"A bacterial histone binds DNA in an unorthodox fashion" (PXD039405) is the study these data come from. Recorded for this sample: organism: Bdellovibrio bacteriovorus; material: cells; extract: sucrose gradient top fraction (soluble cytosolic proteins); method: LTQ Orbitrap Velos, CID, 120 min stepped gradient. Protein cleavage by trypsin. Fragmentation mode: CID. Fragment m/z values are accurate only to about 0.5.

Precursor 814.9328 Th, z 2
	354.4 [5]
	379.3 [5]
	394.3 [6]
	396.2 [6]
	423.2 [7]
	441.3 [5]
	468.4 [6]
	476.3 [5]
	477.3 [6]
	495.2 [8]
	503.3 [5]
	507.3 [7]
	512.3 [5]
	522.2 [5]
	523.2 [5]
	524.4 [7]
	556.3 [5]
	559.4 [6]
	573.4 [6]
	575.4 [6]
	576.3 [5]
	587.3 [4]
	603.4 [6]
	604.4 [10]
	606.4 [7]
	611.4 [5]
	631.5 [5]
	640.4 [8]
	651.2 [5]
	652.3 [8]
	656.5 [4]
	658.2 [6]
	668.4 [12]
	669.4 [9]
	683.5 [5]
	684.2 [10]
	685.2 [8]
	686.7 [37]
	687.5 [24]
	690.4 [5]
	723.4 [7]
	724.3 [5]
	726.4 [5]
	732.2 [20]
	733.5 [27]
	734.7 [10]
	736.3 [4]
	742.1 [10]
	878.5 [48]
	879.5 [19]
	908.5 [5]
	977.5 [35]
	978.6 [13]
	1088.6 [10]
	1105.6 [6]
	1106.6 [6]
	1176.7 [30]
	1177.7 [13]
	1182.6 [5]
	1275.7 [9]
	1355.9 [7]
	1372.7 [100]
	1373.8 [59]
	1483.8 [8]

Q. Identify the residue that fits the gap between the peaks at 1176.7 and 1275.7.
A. Gap of 99.0 observed, consistent with residue mass 99.1 for valine (V).

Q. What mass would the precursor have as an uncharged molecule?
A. 1627.851 Da, obtained as 2 × (m/z − 1.00728).

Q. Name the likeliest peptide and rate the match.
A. KQPVAQVSSEQNSVK (99%)

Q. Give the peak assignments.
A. b3 at 354.4, y7 2+ at 396.2, b5-NH3 at 507.3, b5 at 524.4, y5 at 575.4, b6 at 652.3, y13 2+ at 686.7, b7-H2O at 733.5, b7-H2O 13C at 734.7, b14 2+ or y14-H2O 2+ at 742.1, y8 at 878.5, y8 13C at 879.5, b9-NH3 at 908.5, y9 at 977.5, y9 13C at 978.6, y10-NH3 at 1088.6, y10 at 1105.6, y11 at 1176.7, y11 13C at 1177.7, b11 at 1182.6, y12 at 1275.7, y13 at 1372.7, y13 13C at 1373.8, y14-NH3 at 1483.8

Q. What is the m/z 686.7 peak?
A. m/z 686.7 is y13 2+: the last 13 residues (PVAQVSSEQNSVK), charge 2+.